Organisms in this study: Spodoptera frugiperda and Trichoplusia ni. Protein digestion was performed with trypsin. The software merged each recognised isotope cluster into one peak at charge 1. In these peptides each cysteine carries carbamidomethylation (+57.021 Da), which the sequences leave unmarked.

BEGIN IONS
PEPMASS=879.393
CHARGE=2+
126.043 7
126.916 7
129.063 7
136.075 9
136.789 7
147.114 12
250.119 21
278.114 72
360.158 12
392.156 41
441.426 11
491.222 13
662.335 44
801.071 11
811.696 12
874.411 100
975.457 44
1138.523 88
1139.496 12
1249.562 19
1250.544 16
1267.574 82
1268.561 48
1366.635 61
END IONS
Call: NYNVEYTPDEQVMR
How sure: secure, 99%
Backbone bonds with an ion: 7 of 13
Organism: Trichoplusia ni
Measured neutral mass: 1756.771 Da
Labelled peaks: 136.075 -> imm. Y, 250.119 -> a2, 278.114 -> b2, 392.156 -> b3, 491.222 -> b4, 662.335 -> y5, 874.411 -> y7, 975.457 -> y8, 1138.523 -> y9, 1249.562 -> y10-H2O, 1250.544 -> y10-NH3, 1267.574 -> y10, 1366.635 -> y11